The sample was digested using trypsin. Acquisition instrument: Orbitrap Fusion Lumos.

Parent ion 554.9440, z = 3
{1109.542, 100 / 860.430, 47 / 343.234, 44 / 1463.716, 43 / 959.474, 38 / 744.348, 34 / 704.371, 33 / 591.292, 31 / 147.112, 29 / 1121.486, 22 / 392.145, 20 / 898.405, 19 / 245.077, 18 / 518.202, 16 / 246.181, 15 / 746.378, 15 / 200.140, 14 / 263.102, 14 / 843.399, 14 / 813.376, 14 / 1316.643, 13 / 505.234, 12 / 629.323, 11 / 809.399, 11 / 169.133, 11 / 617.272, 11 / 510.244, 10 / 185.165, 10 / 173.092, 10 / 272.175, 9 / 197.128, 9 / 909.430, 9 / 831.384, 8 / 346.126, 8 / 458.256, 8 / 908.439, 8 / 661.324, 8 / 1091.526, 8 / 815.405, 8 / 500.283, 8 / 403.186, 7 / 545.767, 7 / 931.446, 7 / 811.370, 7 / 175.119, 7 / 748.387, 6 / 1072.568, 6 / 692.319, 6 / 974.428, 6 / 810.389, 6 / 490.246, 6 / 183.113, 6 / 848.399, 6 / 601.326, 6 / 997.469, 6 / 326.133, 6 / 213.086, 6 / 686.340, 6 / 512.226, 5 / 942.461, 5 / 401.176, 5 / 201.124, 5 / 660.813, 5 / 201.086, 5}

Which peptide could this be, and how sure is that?
TRLEEDSQLTEDVK, 99%

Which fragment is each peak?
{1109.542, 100 ? / 860.430, 47 ? / 343.234, 44 ? / 1463.716, 43 ? / 959.474, 38 ? / 744.348, 34 b6 / 704.371, 33 y6 / 591.292, 31 y5 / 147.112, 29 y1 / 1121.486, 22 ? / 392.145, 20 ? / 898.405, 19 ? / 245.077, 18 ? / 518.202, 16 ? / 246.181, 15 y2 / 746.378, 15 ? / 200.140, 14 ? / 263.102, 14 ? / 843.399, 14 ? / 813.376, 14 b7-18 / 1316.643, 13 ? / 505.234, 12 ? / 629.323, 11 b5 / 809.399, 11 ? / 169.133, 11 ? / 617.272, 11 ? / 510.244, 10 ? / 185.165, 10 ? / 173.092, 10 ? / 272.175, 9 ? / 197.128, 9 ? / 909.430, 9 ? / 831.384, 8 b7 / 346.126, 8 int. TED / 458.256, 8 ? / 908.439, 8 ? / 661.324, 8 ? / 1091.526, 8 ? / 815.405, 8 y7-17 / 500.283, 8 b4 / 403.186, 7 ? / 545.767, 7 ? / 931.446, 7 ? / 811.370, 7 ? / 175.119, 7 ? / 748.387, 6 ? / 1072.568, 6 ? / 692.319, 6 ? / 974.428, 6 ? / 810.389, 6 ? / 490.246, 6 y4 / 183.113, 6 ? / 848.399, 6 ? / 601.326, 6 a5 / 997.469, 6 ? / 326.133, 6 ? / 213.086, 6 ? / 686.340, 6 ? / 512.226, 5 ? / 942.461, 5 ? / 401.176, 5 ? / 201.124, 5 ? / 660.813, 5 ? / 201.086, 5 ?}
Further peaks fit a co-eluting peptide: AKFDEIVNC(cam)KDPVK, charge 3, m/z 554.96; its peaks: 200.140 = b2; 343.234 = y3; 458.256 = y4; 860.430 = y7; 1316.643 = y11; 1463.716 = y12